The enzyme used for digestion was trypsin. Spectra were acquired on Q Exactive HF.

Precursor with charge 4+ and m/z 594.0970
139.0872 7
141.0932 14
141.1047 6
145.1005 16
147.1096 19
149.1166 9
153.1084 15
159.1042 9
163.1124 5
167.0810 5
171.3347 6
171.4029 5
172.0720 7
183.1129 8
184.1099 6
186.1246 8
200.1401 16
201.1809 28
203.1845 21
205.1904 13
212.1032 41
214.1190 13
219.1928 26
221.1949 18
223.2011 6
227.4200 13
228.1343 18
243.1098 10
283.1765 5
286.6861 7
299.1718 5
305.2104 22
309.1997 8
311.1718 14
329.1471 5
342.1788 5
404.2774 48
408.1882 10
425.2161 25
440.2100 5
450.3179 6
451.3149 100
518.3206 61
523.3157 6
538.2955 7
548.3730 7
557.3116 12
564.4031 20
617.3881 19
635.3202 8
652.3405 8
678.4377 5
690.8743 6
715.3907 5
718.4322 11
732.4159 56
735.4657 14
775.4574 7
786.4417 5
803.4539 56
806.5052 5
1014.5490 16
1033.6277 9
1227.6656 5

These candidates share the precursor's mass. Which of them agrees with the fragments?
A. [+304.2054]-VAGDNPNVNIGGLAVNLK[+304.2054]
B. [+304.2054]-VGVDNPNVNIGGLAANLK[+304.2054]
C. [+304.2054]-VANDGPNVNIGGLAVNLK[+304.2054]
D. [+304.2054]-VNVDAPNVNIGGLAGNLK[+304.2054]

Answer: D ([+304.2054]-VNVDAPNVNIGGLAGNLK[+304.2054]). Per candidate, the matched b and y ions number 4 for A, 4 for B, 4 for C and 13 for D.

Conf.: 0.99
Marked peaks: 172.0720 int(GN), 186.1246 int(NV-CO), 200.1401 int(NI-CO), 212.1032 int(PN), 214.1190 int(NV), 228.1343 int(NI), 243.1098 int(AGN), 299.1718 int(GGLA), 305.2104 cleaved tag, 311.1718 int(PNV), 329.1471 int(NVD), 342.1788 int(NIGG), 404.2774 b1+, 425.2161 int(PNVN), 451.3149 y1+, 518.3206 b2+, 538.2955 int(PNVNI), 564.4031 y2+, 617.3881 b3+, 678.4377 y3+, 715.3907 b4-NH3+, 718.4322 y4-NH3+, 732.4159 b4+, 735.4657 y4+, 775.4574 a5+, 786.4417 b5-NH3+, 803.4539 b5+, 806.5052 y5+, 1014.5490 b7+, 1033.6277 y8+, 1227.6656 b9+